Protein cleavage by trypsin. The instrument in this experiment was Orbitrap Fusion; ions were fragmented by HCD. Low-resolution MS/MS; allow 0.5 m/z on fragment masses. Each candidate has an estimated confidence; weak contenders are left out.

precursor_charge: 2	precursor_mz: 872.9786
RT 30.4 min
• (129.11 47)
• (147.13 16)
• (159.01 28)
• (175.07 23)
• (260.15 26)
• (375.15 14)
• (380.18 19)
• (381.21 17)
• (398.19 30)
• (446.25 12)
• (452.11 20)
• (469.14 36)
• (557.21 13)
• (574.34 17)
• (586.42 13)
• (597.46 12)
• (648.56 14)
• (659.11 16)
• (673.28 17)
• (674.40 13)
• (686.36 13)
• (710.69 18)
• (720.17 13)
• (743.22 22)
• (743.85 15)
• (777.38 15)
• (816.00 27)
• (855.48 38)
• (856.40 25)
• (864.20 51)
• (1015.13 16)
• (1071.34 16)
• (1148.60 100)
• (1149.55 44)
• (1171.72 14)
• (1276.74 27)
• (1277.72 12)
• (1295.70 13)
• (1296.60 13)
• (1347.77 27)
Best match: NPWAKPLHQVQADLK
Reliability: 99%
Other candidates: none
Modified residues: none
Molecular formula: C80H125N23O21
Calculated monoisotopic mass: 1743.9420 Da
Precursor mass error: +0.3 ppm
Intensity explained: 68%
Bonds covered: 10 of 14
Precursor neutral mass: 1743.943 Da
Annotated peaks: 129.11: y1-H2O; 147.13: y1; 159.01: imm W; 260.15: y2; 375.15: y3; 380.18: b3-H2O; 398.19: b3; 446.25: y4; 452.11: b4-NH3; 469.14: b4; 557.21: y5-NH3; 574.34: y5; 586.42: b10++; 597.46: b5; 673.28: y6; 816.00: y14++; 864.20: parent-H2O++; 1148.60: y10; 1149.55: y10 isotope; 1171.72: b10; 1276.74: y11; 1277.72: y11 isotope; 1347.77: y12